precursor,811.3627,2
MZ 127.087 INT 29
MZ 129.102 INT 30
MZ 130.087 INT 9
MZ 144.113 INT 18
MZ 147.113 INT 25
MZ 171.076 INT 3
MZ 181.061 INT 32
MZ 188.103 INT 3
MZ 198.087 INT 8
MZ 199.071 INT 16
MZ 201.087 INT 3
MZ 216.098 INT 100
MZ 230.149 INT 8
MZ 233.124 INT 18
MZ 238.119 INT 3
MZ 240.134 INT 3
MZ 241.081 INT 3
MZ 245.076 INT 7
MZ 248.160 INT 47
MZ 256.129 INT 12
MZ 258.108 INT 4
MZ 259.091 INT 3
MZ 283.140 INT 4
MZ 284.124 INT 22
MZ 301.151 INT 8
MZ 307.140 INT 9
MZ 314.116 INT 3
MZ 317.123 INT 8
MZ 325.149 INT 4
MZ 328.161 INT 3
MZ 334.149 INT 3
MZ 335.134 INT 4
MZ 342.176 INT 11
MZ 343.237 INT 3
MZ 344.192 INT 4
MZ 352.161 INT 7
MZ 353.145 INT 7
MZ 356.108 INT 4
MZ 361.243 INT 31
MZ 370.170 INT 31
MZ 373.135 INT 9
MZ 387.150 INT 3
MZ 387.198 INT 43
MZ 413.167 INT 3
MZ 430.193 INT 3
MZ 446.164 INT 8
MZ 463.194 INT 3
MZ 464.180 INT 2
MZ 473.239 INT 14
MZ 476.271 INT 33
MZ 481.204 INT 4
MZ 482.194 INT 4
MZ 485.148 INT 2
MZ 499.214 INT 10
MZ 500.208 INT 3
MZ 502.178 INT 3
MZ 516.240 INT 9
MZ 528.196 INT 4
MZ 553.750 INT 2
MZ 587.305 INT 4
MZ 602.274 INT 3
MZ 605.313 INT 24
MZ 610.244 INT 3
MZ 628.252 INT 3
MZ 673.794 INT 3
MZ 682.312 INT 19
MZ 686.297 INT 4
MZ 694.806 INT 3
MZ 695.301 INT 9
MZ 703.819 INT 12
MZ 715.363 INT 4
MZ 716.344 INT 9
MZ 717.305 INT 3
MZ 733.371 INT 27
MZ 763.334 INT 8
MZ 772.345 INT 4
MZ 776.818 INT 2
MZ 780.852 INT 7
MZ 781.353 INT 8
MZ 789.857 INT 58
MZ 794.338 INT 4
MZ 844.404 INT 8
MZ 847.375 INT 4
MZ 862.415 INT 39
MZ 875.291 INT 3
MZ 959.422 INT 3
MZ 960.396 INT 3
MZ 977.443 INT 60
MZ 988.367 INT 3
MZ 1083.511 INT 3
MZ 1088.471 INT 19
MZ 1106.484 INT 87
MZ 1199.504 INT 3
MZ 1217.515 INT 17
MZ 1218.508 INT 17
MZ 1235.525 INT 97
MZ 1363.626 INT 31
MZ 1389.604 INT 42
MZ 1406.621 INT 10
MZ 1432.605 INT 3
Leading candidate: SQK[+43.0058]EEDEQEDLTK (99%)
Modifications: carbamylation on K3
Monoisotopic mass: 1620.7115 Da
Matched intensity: 69%
Bond coverage: 11 of 12
Precursor neutral mass: 1620.711 Da
Stretches of unproven order: S1-Q2
Assignments: b2 216.098, y10 1235.525, y9 1106.484, y8 977.443, y2 248.160, b3 387.198, y11-NH3 1389.604, y7 862.415, y4 476.271, y3 361.243, b3-NH3 370.170, y1-H2O 129.102, y6 733.371, y1 147.113, y5 605.313, y9-H2O 1088.471, y10-NH3 1218.508, y10-H2O 1217.515, b2-NH3 199.071, y11 2+ 703.819, b4-NH3 499.214, y11 1406.621, y11-NH3 2+ 695.301, y6-NH3 716.344, DEQ internal 373.135, y1-NH3 130.087, b4 516.240, b2-H2O 198.087, y2-H2O 230.149, y7-H2O 844.404, K[+43.0058]E internal 301.151, ED internal 245.076, y6-H2O 715.363, K[+43.0058]E-H2O internal 283.140, EQ internal 258.108, y5-H2O 587.305, a2 188.103, EE-H2O internal 241.081, b5-NH3 628.252, b8-H2O 2+ 500.208, K[+43.0058]EE internal 430.193, EE internal 259.091, EQE internal 387.150, y8-H2O 959.422, EDEQ internal 502.178, y11-H2O 2+ 694.806, y3-H2O 343.237, y9 2+ 553.750

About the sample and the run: Derived from Homo sapiens. Conditions of this sample: strain: LoVo. Cleaved with trypsin. These are HCD spectra.